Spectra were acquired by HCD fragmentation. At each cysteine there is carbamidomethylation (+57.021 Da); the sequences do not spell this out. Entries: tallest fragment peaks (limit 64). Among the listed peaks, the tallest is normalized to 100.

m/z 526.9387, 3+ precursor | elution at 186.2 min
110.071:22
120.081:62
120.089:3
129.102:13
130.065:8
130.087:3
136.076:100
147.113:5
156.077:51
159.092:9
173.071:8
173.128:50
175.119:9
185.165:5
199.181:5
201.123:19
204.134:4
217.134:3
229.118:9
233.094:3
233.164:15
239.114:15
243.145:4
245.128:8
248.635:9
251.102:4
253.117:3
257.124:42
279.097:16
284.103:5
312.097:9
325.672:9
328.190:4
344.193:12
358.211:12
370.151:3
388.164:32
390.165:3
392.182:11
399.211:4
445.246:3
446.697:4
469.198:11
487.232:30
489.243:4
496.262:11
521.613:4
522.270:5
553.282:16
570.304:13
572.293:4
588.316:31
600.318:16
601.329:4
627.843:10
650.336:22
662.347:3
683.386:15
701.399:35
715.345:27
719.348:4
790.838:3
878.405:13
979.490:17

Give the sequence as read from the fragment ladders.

Taking the precursor at m/z 526.9387 with its charge of 3+, we get a neutral mass of 1577.794 Da.

y ions read from the C-terminal end; the starting point is water plus a proton (19.018):
y1 156.077: +137.059 = H
y2 257.124: +101.047 = T
y3 388.164: +131.040 = M
y4 487.232: +99.068 = V
y5 600.318: +113.086 = L/I
y6 715.345: +115.027 = D
y7 878.405: +163.060 = Y
From the last y ion to the intact peptide (MH+): 700.40 = a gap, not read here

b series from the N-terminal end, starting value H+ (1.007):
b2 243.145: +242.138 = possibly E + L/I, or K + N (order not shown)
b3 344.193: +101.048 = T
b5 588.316: +244.123 = possibly F + P, or L/I + M (order not shown)
b6 701.399: +113.083 = L/I
b8 979.490: +278.091 = possibly D + Y, or F + M, or M + M(+15.99) (order not shown)

These steps get as far as [242.138 Da]T[244.123 Da]LYDLVMTH, leaving the gaps open. L stands for leucine or isoleucine, which have the same mass.

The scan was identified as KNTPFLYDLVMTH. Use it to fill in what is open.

Gap 242.138 -> KN (242.138)
Gap 244.123 -> PF (244.121)
The whole peptide comes to 1577.791 Da, against 1577.794 measured.

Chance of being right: 0.99
Peak assignments: imm. H (110.071), imm. F (120.081), imm. Y (136.076), y_1 (156.077), int DL-CO (201.123), int PF-CO (217.134), int DL (229.118), int MT (233.094), y_2-H2O (239.114), b_2 (243.145), int PF (245.128), int YD-CO (251.102), y_2 (257.124), int YD (279.097), int DLV (328.190), b_3 (344.193), int PFL (358.211), y_3-H2O (370.151), y_3 (388.164), int LYD (392.182), int LVMT (445.246), y_4 (487.232), b_5-H2O (570.304), b_5 (588.316), y_5 (600.318), b_6-H2O (683.386), b_6 (701.399), y_6 (715.345), y_7 (878.405), b_8 (979.490)